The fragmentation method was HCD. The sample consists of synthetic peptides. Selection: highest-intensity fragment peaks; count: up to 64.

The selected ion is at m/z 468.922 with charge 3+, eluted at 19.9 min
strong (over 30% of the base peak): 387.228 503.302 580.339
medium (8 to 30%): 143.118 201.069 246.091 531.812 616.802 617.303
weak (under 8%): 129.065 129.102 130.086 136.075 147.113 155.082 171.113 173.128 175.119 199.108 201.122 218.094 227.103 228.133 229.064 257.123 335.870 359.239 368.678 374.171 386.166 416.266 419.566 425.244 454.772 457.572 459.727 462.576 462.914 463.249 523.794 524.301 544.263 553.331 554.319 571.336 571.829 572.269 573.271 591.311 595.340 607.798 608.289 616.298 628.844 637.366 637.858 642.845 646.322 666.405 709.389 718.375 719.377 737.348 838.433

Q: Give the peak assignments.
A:
175.12 y1
359.24 y3
666.41 y6
454.77 y9²⁺
503.30 y10²⁺
531.81 y11²⁺
580.34 y12²⁺
387.23 y12³⁺
637.37 y13²⁺
425.24 y13³⁺
246.09 b2
571.83 y12-NH3²⁺
628.84 y13-NH3²⁺
229.06 b2-NH3
218.09 a2
462.91 prec-H2O³⁺
463.25 prec-NH3³⁺
143.12 int(LG-CO)
155.08 int(PG)
171.11 int(LG)

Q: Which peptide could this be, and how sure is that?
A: MNPGPGGKLGHALR
Conf.: confident, 99%
Runners-up: none found